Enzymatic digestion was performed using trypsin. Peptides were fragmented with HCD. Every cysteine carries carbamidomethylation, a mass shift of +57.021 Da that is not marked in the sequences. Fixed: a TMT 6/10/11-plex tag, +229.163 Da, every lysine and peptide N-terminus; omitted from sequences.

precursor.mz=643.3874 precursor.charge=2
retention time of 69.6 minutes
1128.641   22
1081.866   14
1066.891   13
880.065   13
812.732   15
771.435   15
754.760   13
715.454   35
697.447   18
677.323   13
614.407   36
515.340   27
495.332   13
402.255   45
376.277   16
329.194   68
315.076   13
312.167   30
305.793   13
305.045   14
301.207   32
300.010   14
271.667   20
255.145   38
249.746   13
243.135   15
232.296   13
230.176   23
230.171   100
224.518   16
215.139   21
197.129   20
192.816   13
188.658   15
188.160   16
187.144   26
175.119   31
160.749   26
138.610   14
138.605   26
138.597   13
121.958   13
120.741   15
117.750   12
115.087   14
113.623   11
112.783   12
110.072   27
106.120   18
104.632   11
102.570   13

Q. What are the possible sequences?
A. ATIVTIEGPR (prob. 0.99)

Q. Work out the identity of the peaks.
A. y1 = 175.119, y3 = 329.194, y7 = 771.435, b1 = 301.207, b2 = 402.255, b3 = 515.340, b4 = 614.407, b5 = 715.454, y2-NH3 = 255.145, y3-NH3 = 312.167, b5-H2O = 697.447, whole tag = 230.171

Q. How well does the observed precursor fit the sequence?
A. The error is -0.2 ppm relative to the theoretical m/z of 643.3875.

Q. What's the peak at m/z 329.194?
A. The identity of the m/z 329.194 peak is y3: the last 3 residues (GPR), charge 1+.

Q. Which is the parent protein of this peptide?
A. S-methyl-5'-thioadenosine phosphorylase (Mtap, Q9V813), residues 173 to 182.